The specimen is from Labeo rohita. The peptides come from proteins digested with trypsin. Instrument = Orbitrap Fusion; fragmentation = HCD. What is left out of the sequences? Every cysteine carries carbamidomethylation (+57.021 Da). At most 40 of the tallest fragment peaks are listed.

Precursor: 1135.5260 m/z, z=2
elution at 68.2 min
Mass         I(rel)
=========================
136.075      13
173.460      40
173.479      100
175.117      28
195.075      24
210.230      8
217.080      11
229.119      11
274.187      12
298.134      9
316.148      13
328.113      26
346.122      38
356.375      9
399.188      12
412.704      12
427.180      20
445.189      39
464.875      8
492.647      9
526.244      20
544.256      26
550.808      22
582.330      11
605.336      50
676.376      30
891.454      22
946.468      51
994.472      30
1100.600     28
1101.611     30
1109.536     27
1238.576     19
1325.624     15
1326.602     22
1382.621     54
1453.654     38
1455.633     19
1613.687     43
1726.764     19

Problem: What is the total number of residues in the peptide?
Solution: It has 21 residues.

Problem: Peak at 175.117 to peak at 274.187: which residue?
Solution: Observed difference: 99.070. Matching residue: valine (V). Residue mass: 99.068.

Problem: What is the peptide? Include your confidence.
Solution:
1. ESEVVLCAGSESMSQAPYAVR	0.99

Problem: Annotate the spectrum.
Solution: y(13) = 1382.62, y(5) = 605.34, y(15) = 1613.69, b(4) = 445.19, y(14) = 1453.65, b(3) = 346.12, y(6) = 676.38, y(1) = 175.12, y(10) = 1109.54, b(3)-H2O = 328.11, b(5) = 544.26, y(8) = 891.45, b(4)-H2O = 427.18, b(5)-H2O = 526.24, y(11) = 1238.58, y(16) = 1726.76, y(12) = 1325.62, Imm-Y = 136.08, int SEV = 316.15, y(2) = 274.19, b(2) = 217.08

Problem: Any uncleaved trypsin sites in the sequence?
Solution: There are none.

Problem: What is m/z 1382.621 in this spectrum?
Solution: Ion y(13) is the peak at m/z 1382.621: the last 13 residues (GSESMSQAPYAVR), charge 1+.